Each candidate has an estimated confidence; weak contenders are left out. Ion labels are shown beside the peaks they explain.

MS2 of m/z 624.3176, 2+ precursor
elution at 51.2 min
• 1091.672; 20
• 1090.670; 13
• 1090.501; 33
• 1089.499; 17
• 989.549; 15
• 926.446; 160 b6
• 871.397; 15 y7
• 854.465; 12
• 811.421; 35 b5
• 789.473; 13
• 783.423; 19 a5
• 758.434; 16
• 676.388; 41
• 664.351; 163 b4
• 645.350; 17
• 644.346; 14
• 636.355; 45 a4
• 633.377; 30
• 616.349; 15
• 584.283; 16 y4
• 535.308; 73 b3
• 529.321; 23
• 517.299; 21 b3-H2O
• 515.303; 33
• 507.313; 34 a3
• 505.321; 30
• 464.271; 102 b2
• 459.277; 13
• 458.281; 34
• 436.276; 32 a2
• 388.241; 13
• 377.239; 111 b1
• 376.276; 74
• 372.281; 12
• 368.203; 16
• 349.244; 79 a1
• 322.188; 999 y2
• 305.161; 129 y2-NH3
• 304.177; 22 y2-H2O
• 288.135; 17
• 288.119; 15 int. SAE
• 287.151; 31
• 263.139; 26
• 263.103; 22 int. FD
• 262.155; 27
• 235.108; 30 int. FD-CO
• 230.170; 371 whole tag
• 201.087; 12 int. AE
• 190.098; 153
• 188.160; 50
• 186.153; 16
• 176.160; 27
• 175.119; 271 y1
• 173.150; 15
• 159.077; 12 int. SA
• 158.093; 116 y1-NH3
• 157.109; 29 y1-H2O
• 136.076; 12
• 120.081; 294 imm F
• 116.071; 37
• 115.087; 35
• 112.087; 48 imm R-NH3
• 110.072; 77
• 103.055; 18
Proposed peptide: [TMT6plex]-FSAEFDFR [0.99]
Calculated mass: 1246.6185 Da
Intensity explained: 76%
Bond coverage: 7 of 7
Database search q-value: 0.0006
Source protein: Vitamin K-dependent protein S (Pros1, Q08761)
Position in protein: 323-330
Residues the ladder does not order: none

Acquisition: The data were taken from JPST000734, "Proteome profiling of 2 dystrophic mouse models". The sample was sourced from Mus musculus. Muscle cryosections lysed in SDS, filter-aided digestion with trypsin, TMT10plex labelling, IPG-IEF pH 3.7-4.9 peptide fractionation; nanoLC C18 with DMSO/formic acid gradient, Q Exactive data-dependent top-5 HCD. Experimental condition: strain: C57BL/6 background; material: tibialis anterior muscle; health: mixed: healthy and Duchenne muscular dystrophy models; time: 16 weeks of age; multiplexed genotypes: wild type, mdx, mdx52 (3 mice each); fraction: IEF fraction 38. Digestion of the proteins employed trypsin. Note that the data were acquired on Q Exactive with HCD fragmentation.